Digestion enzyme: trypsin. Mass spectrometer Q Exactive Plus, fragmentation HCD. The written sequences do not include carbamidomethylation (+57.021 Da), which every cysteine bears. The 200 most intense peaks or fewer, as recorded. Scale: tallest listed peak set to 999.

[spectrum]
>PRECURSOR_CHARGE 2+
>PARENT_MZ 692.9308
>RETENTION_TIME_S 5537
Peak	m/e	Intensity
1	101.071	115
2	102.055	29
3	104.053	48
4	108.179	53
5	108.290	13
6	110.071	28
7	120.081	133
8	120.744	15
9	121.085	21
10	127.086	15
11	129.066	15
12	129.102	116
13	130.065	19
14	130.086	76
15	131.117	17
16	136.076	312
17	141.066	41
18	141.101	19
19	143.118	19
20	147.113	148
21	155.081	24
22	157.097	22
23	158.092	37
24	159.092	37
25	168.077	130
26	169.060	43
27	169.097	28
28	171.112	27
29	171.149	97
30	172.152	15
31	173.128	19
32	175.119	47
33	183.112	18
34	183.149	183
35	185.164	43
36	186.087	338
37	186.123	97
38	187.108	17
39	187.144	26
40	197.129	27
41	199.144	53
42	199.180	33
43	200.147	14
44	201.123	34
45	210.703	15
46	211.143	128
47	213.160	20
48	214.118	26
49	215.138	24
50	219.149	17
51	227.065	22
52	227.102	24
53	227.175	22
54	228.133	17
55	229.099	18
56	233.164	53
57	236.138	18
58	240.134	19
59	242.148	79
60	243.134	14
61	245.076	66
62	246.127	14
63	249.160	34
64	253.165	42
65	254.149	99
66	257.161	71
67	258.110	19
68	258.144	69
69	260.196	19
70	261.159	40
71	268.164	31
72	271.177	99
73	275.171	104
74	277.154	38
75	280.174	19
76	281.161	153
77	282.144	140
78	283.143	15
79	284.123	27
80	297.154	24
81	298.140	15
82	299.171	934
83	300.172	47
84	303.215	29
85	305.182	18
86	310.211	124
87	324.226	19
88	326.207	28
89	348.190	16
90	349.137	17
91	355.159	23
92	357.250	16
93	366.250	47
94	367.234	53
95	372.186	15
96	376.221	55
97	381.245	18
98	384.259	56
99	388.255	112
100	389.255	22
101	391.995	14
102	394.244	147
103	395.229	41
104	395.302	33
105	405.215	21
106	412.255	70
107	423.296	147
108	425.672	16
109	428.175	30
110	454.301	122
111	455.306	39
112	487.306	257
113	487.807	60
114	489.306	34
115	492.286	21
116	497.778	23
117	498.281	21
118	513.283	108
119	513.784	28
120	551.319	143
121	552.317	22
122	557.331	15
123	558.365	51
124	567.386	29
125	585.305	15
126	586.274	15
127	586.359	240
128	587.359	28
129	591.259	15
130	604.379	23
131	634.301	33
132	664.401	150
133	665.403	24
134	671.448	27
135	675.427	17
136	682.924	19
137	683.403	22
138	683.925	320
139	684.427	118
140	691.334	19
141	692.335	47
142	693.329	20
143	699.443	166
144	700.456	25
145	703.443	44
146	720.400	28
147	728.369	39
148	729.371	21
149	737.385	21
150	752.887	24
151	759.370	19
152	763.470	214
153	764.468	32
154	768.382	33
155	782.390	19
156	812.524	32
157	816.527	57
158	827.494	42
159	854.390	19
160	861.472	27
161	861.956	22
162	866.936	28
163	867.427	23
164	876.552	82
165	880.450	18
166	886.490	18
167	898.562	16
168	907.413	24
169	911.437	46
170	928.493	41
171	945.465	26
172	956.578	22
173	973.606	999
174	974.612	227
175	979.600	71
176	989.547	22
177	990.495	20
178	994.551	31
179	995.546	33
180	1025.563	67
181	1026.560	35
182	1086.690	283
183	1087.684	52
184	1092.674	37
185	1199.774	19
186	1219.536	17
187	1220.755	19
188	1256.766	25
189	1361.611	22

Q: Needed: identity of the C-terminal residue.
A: Lysine, K.

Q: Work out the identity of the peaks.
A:
147.113 → y1
275.171 → y2
388.255 → y3
551.319 → y4
664.401 → y5
763.470 → y6
876.552 → y7
973.606 → y8
487.306 → y8^2
1086.690 → y9
1199.774 → y10
186.087 → b2
299.171 → b3
412.255 → b4
129.102 → y1-H2O
130.086 → y1-NH3
257.161 → y2-H2O
258.144 → y2-NH3
956.578 → y8-NH3
168.077 → b2-H2O
169.060 → b2-NH3
281.161 → b3-H2O
282.144 → b3-NH3
394.244 → b4-H2O
395.229 → b4-NH3
492.286 → b5-NH3
604.379 → b6-H2O
703.443 → b7-H2O
816.527 → b8-H2O
979.600 → b9-H2O
1092.674 → b10-H2O
101.071 → a1
158.092 → a2
271.177 → a3
384.259 → a4
683.925 → precursor-H2O^2
143.118 → int GI-CO
171.112 → int GI
183.149 → int LP-CO
185.164 → int IV-CO
199.180 → int IL-CO
211.143 → int LP
213.160 → int IV
227.175 → int IL
242.148 → int IQ
249.160 → int LY-CO
277.154 → int LY
310.211 → int PIV
324.226 → int ILP
376.221 → int VLY
405.215 → int YIQ
423.296 → int LPIV
489.306 → int IVLY
586.359 → int PIVLY
699.443 → int PIVLYI
136.076 → imm(Y)
300.172 → b3 iso1
389.255 → y3 iso1
487.807 → y8^2 iso1
552.317 → y4 iso1
587.359 → int PIVLY iso1
665.403 → y5 iso1
684.427 → precursor-H2O^2 iso1
764.468 → y6 iso1
974.612 → y8 iso1

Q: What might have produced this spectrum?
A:
1. QGILPIVLYIQK 0.99

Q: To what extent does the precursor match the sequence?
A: The m/z calculates to 692.9318, so the error is -1.4 ppm.

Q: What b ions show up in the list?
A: b2, b3 and b4.

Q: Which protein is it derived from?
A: W2 domain-containing protein (Mp_1g04800, A0AAF6ALK0), residues 101 to 112.